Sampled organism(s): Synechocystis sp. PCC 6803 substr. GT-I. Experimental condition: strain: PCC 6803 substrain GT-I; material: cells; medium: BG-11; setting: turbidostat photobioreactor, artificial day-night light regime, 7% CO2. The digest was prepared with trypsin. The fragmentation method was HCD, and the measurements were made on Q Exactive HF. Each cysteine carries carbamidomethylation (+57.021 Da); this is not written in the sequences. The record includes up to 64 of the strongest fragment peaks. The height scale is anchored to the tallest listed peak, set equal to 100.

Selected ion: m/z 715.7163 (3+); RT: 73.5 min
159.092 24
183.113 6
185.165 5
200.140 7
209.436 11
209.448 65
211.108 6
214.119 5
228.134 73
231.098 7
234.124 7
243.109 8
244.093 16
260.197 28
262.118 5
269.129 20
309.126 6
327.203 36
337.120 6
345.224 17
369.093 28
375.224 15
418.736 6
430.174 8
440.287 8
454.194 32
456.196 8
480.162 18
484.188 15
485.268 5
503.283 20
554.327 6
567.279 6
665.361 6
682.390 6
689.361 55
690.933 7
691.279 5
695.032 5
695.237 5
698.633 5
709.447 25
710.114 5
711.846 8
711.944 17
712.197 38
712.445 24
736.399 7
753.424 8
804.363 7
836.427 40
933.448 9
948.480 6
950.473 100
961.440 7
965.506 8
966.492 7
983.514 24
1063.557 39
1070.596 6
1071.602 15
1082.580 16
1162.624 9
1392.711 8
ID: INVLNQATEVINFWQDLK (99%)
Elemental formula: C98H153N25O29
Theoretical neutral mass: 2144.1266 Da
Precursor error: +0.2 ppm
Species: Synechocystis sp.
Precursor neutral mass: 2144.127 Da
Order taken from the database: I1-N2, T8-E9, L17-K18
Explained peaks: 159.092 [imm. W]; 200.140 [a2]; 211.108 [b2-NH3]; 214.119 [internal NV]; 228.134 [b2]; 231.098 [internal TE]; 234.124 [internal NF-CO]; 243.109 [internal NQ]; 244.093 [internal QD]; 260.197 [y2]; 262.118 [internal NF]; 327.203 [b3]; 375.224 [y3]; 430.174 [internal WQD]; 440.287 [b4]; 485.268 [y4-H2O]; 503.283 [y4]; 554.327 [b5]; 665.361 [b6-NH3]; 682.390 [b6]; 689.361 [y5]; 736.399 [b7-NH3]; 753.424 [b7]; 836.427 [y6]; 933.448 [y7-NH3]; 950.473 [y7]; 965.506 [b9-H2O]; 966.492 [b9-NH3]; 983.514 [b9]; 1063.557 [y8]; 1082.580 [b10]; 1162.624 [y9]; 1392.711 [y11]